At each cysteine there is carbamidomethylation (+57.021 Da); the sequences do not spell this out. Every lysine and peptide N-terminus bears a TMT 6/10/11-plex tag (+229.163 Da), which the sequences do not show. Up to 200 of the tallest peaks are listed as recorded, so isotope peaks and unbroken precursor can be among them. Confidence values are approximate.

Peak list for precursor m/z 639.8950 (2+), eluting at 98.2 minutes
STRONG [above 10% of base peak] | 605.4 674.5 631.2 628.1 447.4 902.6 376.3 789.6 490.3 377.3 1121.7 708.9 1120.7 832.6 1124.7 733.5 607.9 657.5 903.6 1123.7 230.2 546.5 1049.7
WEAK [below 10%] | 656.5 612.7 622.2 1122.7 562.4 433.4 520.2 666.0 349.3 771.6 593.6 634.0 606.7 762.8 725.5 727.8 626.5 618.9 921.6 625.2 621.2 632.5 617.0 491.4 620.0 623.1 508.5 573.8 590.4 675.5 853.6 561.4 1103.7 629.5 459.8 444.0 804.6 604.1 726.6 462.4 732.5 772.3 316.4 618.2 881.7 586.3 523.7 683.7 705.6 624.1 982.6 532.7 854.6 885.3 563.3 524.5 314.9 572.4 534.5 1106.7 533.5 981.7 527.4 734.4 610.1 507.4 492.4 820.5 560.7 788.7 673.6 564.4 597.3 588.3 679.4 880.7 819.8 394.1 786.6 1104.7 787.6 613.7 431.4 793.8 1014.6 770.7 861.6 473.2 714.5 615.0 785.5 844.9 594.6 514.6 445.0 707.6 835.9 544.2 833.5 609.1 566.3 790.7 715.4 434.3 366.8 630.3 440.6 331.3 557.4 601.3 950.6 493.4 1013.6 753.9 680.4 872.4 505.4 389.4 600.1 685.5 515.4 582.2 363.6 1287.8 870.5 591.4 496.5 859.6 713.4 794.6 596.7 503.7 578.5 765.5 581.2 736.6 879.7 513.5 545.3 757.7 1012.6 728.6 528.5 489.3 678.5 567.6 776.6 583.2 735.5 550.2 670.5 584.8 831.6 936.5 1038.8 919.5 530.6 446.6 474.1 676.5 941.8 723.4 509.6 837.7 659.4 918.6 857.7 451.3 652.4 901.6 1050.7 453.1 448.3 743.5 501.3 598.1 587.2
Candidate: FLDQVAK (confidence 99%)
Mods: only the fixed ones
Elemental formula: C54[13C]8H101N11[15N]2O15
Theoretical neutral mass: 1277.7749 Da
Precursor error: +0.4 ppm
Share of listed intensity explained: 45%
Bonds covered: 6 of 6
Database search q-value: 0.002
Peptide ends: one end was not made by the enzyme
Residues whose order the peaks leave open: none
Explained peaks: 376.3 is y1; 447.4 is y2; 546.5 is y3; 674.5 is y4; 789.6 is y5; 902.6 is y6; 377.3 is b1; 490.3 is b2; 605.4 is b3; 733.5 is b4; 832.6 is b5; 656.5 is y4-H2O; 657.5 is y4-NH3; 771.6 is y5-H2O; 349.3 is a1; 462.4 is a2; 804.6 is a5; 631.2 is parent-H2O++; 448.3 is y2 isotope; 491.4 is b2 isotope; 675.5 is y4 isotope; 734.4 is b4 isotope; 790.7 is y5 isotope; 833.5 is b5 isotope

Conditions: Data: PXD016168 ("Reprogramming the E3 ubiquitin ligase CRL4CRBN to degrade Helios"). Sample: Homo sapiens. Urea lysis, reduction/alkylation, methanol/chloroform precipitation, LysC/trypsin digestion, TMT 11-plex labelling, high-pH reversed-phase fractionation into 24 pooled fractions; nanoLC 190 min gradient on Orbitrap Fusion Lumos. Experimental condition: run type: fraction series; strain: Jurkat; material: cells; health: T-cell acute lymphoblastic leukemia cell line; time: 4 hours; tmt channels: vehicle (DMSO) x3, ALV1 1 µM, ALV2 1 µM; fraction: 14. Enzymatic digestion was performed using trypsin. Setup: Orbitrap Fusion Lumos, CID. Fragment masses are of low resolution, good to about 0.5 m/z.